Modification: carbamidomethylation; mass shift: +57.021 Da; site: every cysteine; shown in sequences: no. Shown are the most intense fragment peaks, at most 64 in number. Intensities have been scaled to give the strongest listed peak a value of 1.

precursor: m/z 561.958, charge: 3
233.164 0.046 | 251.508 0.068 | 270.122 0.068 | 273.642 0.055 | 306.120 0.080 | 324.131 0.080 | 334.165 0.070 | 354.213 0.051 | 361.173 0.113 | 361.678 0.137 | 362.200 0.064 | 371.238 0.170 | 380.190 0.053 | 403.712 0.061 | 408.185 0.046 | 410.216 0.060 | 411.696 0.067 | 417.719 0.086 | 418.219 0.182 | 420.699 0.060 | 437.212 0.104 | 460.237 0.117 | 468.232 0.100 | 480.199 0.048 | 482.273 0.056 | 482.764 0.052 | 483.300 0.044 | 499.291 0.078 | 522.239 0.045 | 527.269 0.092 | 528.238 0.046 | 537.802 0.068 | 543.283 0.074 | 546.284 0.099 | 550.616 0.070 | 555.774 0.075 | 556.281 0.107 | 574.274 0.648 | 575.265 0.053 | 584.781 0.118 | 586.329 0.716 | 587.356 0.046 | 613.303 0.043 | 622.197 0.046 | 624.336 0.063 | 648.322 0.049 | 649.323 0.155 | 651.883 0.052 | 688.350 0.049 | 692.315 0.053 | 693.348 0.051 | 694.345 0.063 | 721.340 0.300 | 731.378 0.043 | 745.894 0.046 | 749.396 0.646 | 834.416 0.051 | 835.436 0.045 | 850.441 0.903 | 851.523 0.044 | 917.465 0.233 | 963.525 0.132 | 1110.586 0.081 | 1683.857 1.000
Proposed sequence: GHEIHFITYSQPVR, 99%
PTMs: none; Elemental formula: C77H114N22O21; Calculated monoisotopic mass: 1682.8529 Da; Matched intensity: 70%; Cleavages seen: 9 of 13; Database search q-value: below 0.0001; Precursor neutral mass: 1682.852 Da; Stretches of unproven order: G1-E3, P12-R14
Ions assigned:
233.164 0.046 "?" | 251.508 0.068 "?" | 270.122 0.068 "?" | 273.642 0.055 "?" | 306.120 0.080 "b3-18" | 324.131 0.080 "b3" | 334.165 0.070 "?" | 354.213 0.051 "y3-17" | 361.173 0.113 "b6^2+" | 361.678 0.137 "?" | 362.200 0.064 "?" | 371.238 0.170 "y3" | 380.190 0.053 "internal HEI" | 403.712 0.061 "?" | 408.185 0.046 "?" | 410.216 0.060 "?" | 411.696 0.067 "?" | 417.719 0.086 "b7^2+" | 418.219 0.182 "?" | 420.699 0.060 "?" | 437.212 0.104 "b4" | 460.237 0.117 "?" | 468.232 0.100 "b8^2+" | 480.199 0.048 "?" | 482.273 0.056 "y8^2+" | 482.764 0.052 "?" | 483.300 0.044 "?" | 499.291 0.078 "y4" | 522.239 0.045 "?" | 527.269 0.092 "?" | 528.238 0.046 "?" | 537.802 0.068 "?" | 543.283 0.074 "?" | 546.284 0.099 "?" | 550.616 0.070 "?" | 555.774 0.075 "?" | 556.281 0.107 "precursor-17^3+" | 574.274 0.648 "b5" | 575.265 0.053 "?" | 584.781 0.118 "?" | 586.329 0.716 "y5" | 587.356 0.046 "?" | 613.303 0.043 "?" | 622.197 0.046 "?" | 624.336 0.063 "y10^2+" | 648.322 0.049 "b11-18^2+" | 649.323 0.155 "?" | 651.883 0.052 "?" | 688.350 0.049 "?" | 692.315 0.053 "?" | 693.348 0.051 "a6" | 694.345 0.063 "?" | 721.340 0.300 "b6" | 731.378 0.043 "y6-18" | 745.894 0.046 "?" | 749.396 0.646 "y6" | 834.416 0.051 "b7" | 835.436 0.045 "?" | 850.441 0.903 "y7" | 851.523 0.044 "?" | 917.465 0.233 "b8-18" | 963.525 0.132 "y8" | 1110.586 0.081 "y9" | 1683.857 1.000 "precursor"

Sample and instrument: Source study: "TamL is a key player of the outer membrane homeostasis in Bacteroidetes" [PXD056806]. Material from Flavobacterium johnsoniae was analysed. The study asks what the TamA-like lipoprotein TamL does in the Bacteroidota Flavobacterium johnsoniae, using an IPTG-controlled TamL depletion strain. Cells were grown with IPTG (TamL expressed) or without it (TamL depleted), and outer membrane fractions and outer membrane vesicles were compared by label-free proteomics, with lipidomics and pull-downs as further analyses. Sample details: medium: CYE medium. Digestion enzyme: trypsin. Analysis was carried out on timsTOF Pro.